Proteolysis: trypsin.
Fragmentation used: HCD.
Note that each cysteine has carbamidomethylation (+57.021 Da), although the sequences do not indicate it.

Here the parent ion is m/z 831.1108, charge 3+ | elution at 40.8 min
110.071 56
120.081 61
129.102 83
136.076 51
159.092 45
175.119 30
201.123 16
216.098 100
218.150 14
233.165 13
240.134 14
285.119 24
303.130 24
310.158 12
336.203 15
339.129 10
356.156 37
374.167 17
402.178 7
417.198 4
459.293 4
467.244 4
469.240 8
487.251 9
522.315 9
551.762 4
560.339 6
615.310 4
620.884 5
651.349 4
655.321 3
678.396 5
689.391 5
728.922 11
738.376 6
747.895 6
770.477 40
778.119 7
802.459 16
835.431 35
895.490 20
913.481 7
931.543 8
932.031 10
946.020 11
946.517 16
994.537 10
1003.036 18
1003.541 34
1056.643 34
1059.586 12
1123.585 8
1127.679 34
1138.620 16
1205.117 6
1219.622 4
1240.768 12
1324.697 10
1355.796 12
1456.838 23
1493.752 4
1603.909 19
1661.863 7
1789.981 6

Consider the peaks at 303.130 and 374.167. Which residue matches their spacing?
The difference is 71.037, which corresponds to alanine (A), residue mass 71.037.

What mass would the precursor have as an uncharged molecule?
2490.311 Da, obtained as 3 × (m/z − 1.00728).

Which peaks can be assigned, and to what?
218.150 -> y2 +AK, 459.293 -> y4 +QL, 560.339 -> y5 +T, 770.477 -> y7 +PL, 1056.643 -> y10 +GTK, 1127.679 -> y11 +A, 1240.768 -> y12 +L, 620.884 -> y12++, 1355.796 -> y13 +D, 678.396 -> y13++, 1456.838 -> y14 +T, 728.922 -> y14++, 1603.909 -> y15 +F, 802.459 -> y15++, 1789.981 -> y16 +W, 895.490 -> y16++, 946.020 -> y17++ +T, 1003.036 -> y18++ +N, 1059.586 -> y19++ +I, 1138.620 -> y21++ +SA, 216.098 -> b2 +SQ, 303.130 -> b3 +S, 374.167 -> b4 +A, 487.251 -> b5 +I, 129.102 -> y1-H2O, 201.123 -> y2-NH3, 994.537 -> y18-NH3++, 285.119 -> b3-H2O, 356.156 -> b4-H2O, 469.240 -> b5-H2O, 402.178 -> NTW internal, 120.081 -> imm(F), 159.092 -> imm(W), 946.517 -> y17++ 13C, 1003.541 -> y18++ 13C

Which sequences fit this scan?
SQSAINTWFTDLAGTKPLTQLAK [very strong, 99%]

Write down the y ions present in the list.
y2, y4, y5, y7, y10, y11, y12, y13, y14, y15, y16, y17, y18, y19 and y21.

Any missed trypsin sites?
Zero.

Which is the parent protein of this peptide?
Mediator of RNA polymerase II transcription subunit 12 (MED12, Q93074), residues 109 to 131.